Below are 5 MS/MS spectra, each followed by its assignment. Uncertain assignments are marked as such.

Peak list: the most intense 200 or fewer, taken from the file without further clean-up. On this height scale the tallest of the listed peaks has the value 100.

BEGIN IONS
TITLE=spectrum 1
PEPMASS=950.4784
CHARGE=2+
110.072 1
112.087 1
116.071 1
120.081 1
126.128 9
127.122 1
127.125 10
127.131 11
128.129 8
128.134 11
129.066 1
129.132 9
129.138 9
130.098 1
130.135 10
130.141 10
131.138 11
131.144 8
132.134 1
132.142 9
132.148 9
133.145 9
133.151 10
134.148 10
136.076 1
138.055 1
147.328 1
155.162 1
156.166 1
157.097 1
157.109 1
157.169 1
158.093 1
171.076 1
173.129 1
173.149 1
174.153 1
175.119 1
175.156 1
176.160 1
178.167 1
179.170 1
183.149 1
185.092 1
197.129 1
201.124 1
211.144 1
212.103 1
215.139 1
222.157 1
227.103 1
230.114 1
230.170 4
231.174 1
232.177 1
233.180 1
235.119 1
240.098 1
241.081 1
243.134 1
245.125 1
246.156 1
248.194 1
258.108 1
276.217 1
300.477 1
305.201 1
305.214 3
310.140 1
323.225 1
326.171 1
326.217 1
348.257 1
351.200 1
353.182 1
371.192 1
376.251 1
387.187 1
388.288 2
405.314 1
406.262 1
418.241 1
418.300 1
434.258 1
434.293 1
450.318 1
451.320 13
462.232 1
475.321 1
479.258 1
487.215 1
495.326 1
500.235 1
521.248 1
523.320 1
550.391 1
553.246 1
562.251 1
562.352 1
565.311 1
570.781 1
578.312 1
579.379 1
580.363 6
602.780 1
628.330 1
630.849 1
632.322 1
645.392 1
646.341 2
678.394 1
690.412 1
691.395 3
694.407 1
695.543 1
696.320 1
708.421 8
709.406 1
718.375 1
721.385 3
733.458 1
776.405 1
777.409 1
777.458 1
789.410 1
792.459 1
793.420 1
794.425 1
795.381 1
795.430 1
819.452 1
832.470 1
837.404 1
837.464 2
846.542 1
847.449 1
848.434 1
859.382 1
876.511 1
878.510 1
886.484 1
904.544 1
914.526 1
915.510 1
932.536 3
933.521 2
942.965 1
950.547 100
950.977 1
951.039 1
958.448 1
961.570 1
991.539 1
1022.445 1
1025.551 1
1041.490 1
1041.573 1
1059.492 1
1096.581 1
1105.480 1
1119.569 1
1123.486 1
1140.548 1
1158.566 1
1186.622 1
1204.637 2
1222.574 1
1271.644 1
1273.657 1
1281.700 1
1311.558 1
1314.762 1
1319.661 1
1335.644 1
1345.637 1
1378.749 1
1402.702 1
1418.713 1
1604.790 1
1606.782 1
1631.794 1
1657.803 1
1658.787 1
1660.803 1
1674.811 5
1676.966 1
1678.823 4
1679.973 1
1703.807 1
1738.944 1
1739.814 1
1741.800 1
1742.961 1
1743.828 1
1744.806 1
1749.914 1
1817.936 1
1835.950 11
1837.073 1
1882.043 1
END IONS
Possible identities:
#1 (+304.21)-EM(+15.99)N(+0.98)YYTVLFGVSR - 90%
Mass error: +0.7 ppm
Residues the ladder does not order: G10-S12
Explained peaks: 127.131 reporter ion | 131.138 reporter ion | 128.134 reporter ion | 134.148 reporter ion | 133.151 reporter ion | 130.135 reporter ion | 127.125 reporter ion | 130.141 reporter ion | 126.128 reporter ion | 133.145 reporter ion | 129.132 reporter ion | 132.142 reporter ion | 132.148 reporter ion | 129.138 reporter ion | 131.144 reporter ion | 128.129 reporter ion | 305.214 tag ion | 1204.637 y(10) | 434.258 b(1) | 1402.702 y(12)-CH4SO | 175.119 y(1) | 632.322 b(3)-CH4SO | 406.262 a(1) | 136.076 immonium Y | 120.081 immonium F | 696.320 b(3) | 878.510 y(8) | 1319.661 y(11) | 1041.573 y(9) | 418.241 y(4) | 777.458 y(7) | 565.311 y(5) | 678.394 y(6) | 245.125 y(2)-NH3 | 1158.566 b(7)-CH4SO | 958.448 b(5)-CH4SO | 127.122 reporter ion | 1059.492 b(6)-CH4SO | 859.382 b(4) | 158.093 y(1)-NH3 | 1022.445 b(5) | 795.381 b(4)-CH4SO | 1335.644 b(8) | 1271.644 b(8)-CH4SO | 1105.480 b(6)-H2O | 112.087 immonium R-NH3 | 1186.622 y(10)-H2O | 1418.713 b(9)-CH4SO | 132.134 reporter ion | 1123.486 b(6) | 157.109 y(1)-H2O

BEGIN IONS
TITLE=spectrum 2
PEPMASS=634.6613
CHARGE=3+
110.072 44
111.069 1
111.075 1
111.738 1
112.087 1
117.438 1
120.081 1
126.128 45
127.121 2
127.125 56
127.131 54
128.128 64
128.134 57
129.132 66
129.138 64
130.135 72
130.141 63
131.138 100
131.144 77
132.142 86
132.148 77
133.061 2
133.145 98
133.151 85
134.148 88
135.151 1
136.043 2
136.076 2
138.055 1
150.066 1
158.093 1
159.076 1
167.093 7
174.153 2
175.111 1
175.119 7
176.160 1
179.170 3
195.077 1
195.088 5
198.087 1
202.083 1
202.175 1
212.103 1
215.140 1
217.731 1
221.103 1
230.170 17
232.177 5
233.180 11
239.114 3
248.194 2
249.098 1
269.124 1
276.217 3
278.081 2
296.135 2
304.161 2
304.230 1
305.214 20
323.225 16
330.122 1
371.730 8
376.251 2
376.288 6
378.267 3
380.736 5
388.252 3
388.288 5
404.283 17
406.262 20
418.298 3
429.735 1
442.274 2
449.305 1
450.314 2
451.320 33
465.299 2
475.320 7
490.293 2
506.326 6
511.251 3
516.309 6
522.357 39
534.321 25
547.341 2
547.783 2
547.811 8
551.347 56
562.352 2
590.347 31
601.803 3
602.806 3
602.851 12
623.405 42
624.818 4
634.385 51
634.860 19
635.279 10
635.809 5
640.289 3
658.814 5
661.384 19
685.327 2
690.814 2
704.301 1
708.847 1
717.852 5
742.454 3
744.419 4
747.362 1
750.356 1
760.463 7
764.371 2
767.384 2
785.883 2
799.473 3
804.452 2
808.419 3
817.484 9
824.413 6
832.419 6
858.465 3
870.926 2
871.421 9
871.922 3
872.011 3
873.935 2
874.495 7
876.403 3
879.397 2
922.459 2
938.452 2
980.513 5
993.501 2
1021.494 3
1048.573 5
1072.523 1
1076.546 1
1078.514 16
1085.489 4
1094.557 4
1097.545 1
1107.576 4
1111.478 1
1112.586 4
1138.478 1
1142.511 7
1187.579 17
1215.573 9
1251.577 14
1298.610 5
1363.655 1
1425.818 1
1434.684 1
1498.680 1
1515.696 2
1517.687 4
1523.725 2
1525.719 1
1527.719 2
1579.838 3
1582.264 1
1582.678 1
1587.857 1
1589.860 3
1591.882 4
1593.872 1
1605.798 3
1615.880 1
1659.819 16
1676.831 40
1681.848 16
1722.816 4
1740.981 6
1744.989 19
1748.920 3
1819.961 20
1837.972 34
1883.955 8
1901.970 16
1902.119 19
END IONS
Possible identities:
#1 (+304.21)-VADAM(+15.99)NM(+31.99)GHTAK(+304.21) - 90%
Mass error: -0.6 ppm
Residues the ladder does not order: none
Explained peaks: 131.138 reporter ion | 133.145 reporter ion | 134.148 reporter ion | 132.142 reporter ion | 133.151 reporter ion | 131.144 reporter ion | 132.148 reporter ion | 130.135 reporter ion | 129.132 reporter ion | 128.128 reporter ion | 129.138 reporter ion | 130.141 reporter ion | 128.134 reporter ion | 127.125 reporter ion | 127.131 reporter ion | 126.128 reporter ion | 110.072 immonium H | 623.405 y(3) | 522.357 y(2) | 451.320 y(1) | 590.347 b(3) | 305.214 tag ion | 661.384 b(4) | 404.283 b(1) | 1078.514 b(8)-CH4SO | 1901.970 parent | 1215.573 b(9)-CH4SO | 817.484 y(5) | 371.730 y(4)-H2O++ | 1142.511 b(8) | 760.463 y(4) | 475.320 b(2) | 376.288 a(1) | 980.513 y(6) | 380.736 y(4)++ | 744.419 b(5)-CH4SO | 1094.557 y(7) | 1085.489 b(7) | 640.289 b(9)++ | 808.419 b(5) | 858.465 b(6)-CH4SO | 1021.494 b(7)-CH4SO | 799.473 y(5)-H2O | 742.454 y(4)-H2O | 127.121 reporter ion | 562.352 a(3) | 690.814 b(10)++ | 547.783 y(7)++ | 296.135 GHT internal | 922.459 b(6) | 111.075 immonium H iso1 | 1363.655 y(10)-CH4SO | 135.151 reporter ion | 1076.546 y(7)-H2O

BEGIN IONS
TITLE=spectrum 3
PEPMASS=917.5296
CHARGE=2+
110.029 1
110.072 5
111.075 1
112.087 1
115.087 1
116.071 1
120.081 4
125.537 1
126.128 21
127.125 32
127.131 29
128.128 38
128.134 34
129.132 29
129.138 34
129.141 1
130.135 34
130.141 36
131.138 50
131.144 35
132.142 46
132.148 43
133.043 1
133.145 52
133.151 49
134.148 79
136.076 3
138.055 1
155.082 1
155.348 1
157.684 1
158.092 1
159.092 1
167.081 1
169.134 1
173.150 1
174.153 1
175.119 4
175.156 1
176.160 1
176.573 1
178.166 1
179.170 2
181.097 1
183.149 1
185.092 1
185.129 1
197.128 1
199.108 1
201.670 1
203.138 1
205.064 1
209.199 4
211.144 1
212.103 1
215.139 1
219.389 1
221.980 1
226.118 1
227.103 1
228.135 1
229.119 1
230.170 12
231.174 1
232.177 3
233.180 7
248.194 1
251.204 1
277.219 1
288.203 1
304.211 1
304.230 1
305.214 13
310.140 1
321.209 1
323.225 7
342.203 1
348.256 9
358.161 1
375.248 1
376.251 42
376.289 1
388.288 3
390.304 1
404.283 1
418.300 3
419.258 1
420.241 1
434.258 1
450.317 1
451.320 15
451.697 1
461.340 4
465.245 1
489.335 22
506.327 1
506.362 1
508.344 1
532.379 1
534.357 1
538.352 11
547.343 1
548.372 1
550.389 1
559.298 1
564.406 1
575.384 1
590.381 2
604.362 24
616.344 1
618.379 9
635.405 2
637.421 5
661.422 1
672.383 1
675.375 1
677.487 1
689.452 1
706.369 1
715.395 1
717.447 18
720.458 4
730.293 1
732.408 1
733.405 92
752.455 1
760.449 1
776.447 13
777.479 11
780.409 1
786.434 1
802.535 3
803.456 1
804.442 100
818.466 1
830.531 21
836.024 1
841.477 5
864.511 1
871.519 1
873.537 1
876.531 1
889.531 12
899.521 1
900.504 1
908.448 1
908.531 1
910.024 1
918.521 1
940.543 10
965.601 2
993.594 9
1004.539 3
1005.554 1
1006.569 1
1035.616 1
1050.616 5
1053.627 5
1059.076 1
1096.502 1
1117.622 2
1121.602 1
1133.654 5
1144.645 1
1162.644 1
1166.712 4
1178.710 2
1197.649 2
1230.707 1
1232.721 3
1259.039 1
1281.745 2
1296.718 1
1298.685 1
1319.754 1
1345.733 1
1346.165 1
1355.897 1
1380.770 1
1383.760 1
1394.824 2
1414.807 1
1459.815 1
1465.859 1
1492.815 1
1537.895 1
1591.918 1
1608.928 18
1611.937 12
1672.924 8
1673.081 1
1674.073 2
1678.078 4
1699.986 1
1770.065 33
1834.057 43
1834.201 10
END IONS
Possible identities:
#1 (+304.21)-ALDLLYGM(+15.99)VSK(+304.21) - 90%
Mass error: -6.6 ppm
Residues the ladder does not order: none
Explained peaks: 134.148 reporter ion | 133.145 reporter ion | 131.138 reporter ion | 133.151 reporter ion | 132.142 reporter ion | 1834.057 parent | 132.148 reporter ion | 376.251 b(1) | 128.128 reporter ion | 130.141 reporter ion | 131.144 reporter ion | 128.134 reporter ion | 130.135 reporter ion | 129.138 reporter ion | 127.125 reporter ion | 127.131 reporter ion | 129.132 reporter ion | 604.362 b(3) | 489.335 b(2) | 126.128 reporter ion | 830.531 b(5) | 717.447 b(4) | 451.320 y(1) | 305.214 tag ion | 538.352 y(2) | 777.479 y(5)-CH4SO | 940.543 y(6)-CH4SO | 993.594 b(6) | 348.256 a(1) | 1053.627 y(7)-CH4SO | 637.421 y(3) | 841.477 y(5) | 1133.654 b(8)-CH4SO | 1050.616 b(7) | 461.340 a(2) | 1166.712 y(8)-CH4SO | 720.458 y(4)-CH4SO | 1004.539 y(6) | 1232.721 b(9)-CH4SO | 136.076 immonium Y | 802.535 a(5) | 965.601 a(6) | 1281.745 y(9)-CH4SO | 1197.649 b(8) | 1117.622 y(7) | 1394.824 y(10)-CH4SO | 1230.707 y(8) | 689.452 a(4) | 1296.718 b(9) | 342.203 LDL internal | 1319.754 b(10)-CH4SO | 1383.760 b(10) | 1345.733 y(9) | 908.531 parent-H2O++ | 129.141 reporter ion

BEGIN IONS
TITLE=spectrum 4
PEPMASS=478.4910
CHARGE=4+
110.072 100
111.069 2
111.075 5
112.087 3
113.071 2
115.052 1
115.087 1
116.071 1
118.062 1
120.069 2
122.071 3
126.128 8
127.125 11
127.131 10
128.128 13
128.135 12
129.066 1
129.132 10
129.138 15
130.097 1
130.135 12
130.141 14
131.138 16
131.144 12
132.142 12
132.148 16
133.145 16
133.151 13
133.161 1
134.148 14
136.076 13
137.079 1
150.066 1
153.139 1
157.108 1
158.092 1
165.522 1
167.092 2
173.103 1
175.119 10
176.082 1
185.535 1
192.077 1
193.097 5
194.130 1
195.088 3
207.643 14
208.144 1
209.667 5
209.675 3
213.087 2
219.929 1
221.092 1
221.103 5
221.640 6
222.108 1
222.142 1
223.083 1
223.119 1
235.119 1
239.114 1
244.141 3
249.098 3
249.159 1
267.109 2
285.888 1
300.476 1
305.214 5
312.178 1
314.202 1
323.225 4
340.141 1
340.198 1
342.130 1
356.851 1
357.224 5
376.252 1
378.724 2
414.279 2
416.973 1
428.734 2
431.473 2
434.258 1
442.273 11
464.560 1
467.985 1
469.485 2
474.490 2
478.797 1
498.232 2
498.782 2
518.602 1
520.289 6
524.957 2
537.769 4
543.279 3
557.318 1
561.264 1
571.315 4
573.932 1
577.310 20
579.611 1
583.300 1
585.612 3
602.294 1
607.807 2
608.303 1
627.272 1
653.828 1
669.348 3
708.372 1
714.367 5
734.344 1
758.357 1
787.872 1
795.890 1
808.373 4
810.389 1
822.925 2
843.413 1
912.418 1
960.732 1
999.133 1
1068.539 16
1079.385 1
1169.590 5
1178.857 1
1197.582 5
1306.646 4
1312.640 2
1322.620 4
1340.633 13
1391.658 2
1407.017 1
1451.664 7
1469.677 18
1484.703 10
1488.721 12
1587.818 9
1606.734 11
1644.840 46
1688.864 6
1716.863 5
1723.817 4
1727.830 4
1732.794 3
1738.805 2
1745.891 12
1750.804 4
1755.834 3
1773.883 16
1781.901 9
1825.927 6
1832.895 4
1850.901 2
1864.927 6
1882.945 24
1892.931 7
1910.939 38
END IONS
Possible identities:
#1 (+304.21)-HEERPDEHGYIS(-18.01)R - 90%
Mass error: -0.3 ppm
Residues the ladder does not order: E3-R4, P5-D6
Explained peaks: 110.072 immonium H | 1910.939 parent | 577.310 y(5) | 1469.677 y(12) | 131.138 reporter ion | 132.148 reporter ion | 1068.539 b(6) | 133.145 reporter ion | 129.138 reporter ion | 134.148 reporter ion | 130.141 reporter ion | 1340.633 y(11) | 133.151 reporter ion | 128.128 reporter ion | 136.076 immonium Y | 132.142 reporter ion | 128.135 reporter ion | 130.135 reporter ion | 131.144 reporter ion | 442.273 b(1) | 127.125 reporter ion | 129.132 reporter ion | 175.119 y(1) | 127.131 reporter ion | 126.128 reporter ion | 1451.664 y(12)-H2O | 221.640 b(1)++ | 520.289 y(4) | 714.367 y(6) | 1197.582 b(7) | 193.097 GY-CO internal | 1169.590 a(7) | 357.224 y(3) | 305.214 tag ion | 111.075 immonium H iso1 | 571.315 b(2) | 1322.620 y(11)-H2O | 112.087 immonium R-NH3 | 244.141 y(2) | 195.088 HG internal | 249.098 EH-H2O internal | 267.109 EH internal | 414.279 a(1) | 1391.658 b(9) | 428.734 b(4)++ | 498.232 ERPD internal | 213.087 PD internal | 167.092 HG-CO internal | 579.611 b(12)+++ | 356.851 b(6)+++ | 464.560 b(9)+++ | 843.413 y(7) | 239.114 EH-CO internal | 157.108 y(1)-H2O | 340.198 y(3)-NH3 | 158.092 y(1)-NH3 | 137.079 immonium Y iso1 | 342.130 PDE internal | 221.092 GY internal | 222.142 b(1)++ iso1

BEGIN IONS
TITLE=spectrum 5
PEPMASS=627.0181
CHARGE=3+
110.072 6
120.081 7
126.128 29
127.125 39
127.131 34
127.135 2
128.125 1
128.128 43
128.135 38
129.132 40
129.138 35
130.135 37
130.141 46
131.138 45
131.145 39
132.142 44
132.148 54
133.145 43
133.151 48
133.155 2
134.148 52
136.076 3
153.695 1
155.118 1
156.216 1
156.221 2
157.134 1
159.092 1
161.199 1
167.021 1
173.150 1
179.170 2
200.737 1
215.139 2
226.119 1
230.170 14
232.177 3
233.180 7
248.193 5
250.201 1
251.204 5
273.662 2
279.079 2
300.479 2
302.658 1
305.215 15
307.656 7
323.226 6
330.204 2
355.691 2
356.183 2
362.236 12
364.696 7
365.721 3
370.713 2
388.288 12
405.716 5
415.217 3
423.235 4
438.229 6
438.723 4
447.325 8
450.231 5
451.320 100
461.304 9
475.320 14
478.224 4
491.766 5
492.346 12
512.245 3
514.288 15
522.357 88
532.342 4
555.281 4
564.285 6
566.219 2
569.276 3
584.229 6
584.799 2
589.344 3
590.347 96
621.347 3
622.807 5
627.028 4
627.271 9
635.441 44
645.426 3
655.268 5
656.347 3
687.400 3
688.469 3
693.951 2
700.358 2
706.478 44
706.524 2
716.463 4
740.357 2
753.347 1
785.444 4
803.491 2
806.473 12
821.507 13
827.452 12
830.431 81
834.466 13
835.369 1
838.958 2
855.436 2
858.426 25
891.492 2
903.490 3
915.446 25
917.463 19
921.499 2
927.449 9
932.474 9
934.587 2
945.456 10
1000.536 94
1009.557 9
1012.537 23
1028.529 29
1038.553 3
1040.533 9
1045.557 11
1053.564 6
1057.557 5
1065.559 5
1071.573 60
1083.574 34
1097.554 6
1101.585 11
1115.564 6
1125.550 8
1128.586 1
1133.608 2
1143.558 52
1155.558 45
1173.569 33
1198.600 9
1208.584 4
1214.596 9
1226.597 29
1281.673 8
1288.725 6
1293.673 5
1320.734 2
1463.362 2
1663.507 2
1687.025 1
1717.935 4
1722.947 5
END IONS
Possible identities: no peptide assigned

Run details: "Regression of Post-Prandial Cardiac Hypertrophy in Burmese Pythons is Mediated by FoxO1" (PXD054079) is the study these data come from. Species of origin: Python bivittatus. Ventricle lysed in SDS buffer, reduced/alkylated, SP3 digestion with Lys-C/trypsin, TMTpro 16-plex labelling, high-pH reversed-phase fractionation into 12 fractions, nano C18 LC on Q Exactive HF-X, HCD MS2 data-dependent top-15. Proteins were proteolysed with trypsin. Which instrument? Q Exactive HF-X. Fragment m/z values are singly charged equivalents where a charge could be assigned, and as recorded otherwise.